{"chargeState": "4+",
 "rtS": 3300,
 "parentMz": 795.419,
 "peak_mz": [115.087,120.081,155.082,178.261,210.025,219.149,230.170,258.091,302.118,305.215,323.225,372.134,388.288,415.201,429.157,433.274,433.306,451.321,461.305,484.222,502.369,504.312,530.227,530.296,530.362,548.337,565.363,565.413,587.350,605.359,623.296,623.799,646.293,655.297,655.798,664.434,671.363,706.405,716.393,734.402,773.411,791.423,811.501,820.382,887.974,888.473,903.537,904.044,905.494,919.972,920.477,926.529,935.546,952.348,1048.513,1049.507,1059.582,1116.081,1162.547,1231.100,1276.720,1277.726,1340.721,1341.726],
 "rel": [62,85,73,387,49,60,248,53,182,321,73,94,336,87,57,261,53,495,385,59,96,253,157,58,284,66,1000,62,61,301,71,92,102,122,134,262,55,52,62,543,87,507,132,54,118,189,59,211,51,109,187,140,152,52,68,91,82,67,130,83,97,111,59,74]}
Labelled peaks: 565.363 = y2; 734.402 = b4; 791.423 = b5; 451.321 = y1; 305.215 = cleaved tag; 605.359 = b3; 530.362 = internal PK(+304.21); 664.434 = y3; 433.274 = b1; 504.312 = b2; 888.473 = b6; 920.477 = b11^2+ 13C; 302.118 = internal PGM(+15.99); 530.227 = internal PGM(+15.99)LD; 935.546 = y11^2+; 926.529 = y5; 811.501 = y4; 1162.547 = b8; 1277.726 = y9-CH4SO 13C; 919.972 = b11^2+; 1276.720 = y9-CH4SO; 502.369 = internal PK(+304.21)-CO; 372.134 = internal PC(+57.02)N; 773.411 = b5-H2O; 415.201 = internal PGM(+15.99)L; 120.081 = immonium F; 1341.726 = y9 13C; 155.082 = internal GP; 1048.513 = b7; 548.337 = y2-NH3; 716.393 = b4-H2O; 587.350 = b3-H2O; 1340.721 = y9; 429.157 = internal GPC(+57.02)N; 258.091 = internal PC(+57.02); 706.405 = a4
Likeliest peptide: (+304.21)-QATEGPC(+57.02)NM(+15.99)PK(+304.21)PGM(+15.99)LDFVNK(+304.21) (98%)
Mods: a TMTpro tag on the N-terminus, carbamidomethylation on C7, oxidation on M9, a TMTpro tag on K11, oxidation on M14 and a TMTpro tag on K20; Elemental formula: C119[13C]21H227N29[15N]6O41S3; Matched intensity: 68%; Cleavages seen: 15 of 19; Observed mass: 3177.647 Da

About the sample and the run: Origin (species): Mus musculus. Recorded for this sample: material: heart. Proteins were proteolysed with trypsin. Acquisition details: instrument Orbitrap Fusion Lumos, fragmentation HCD.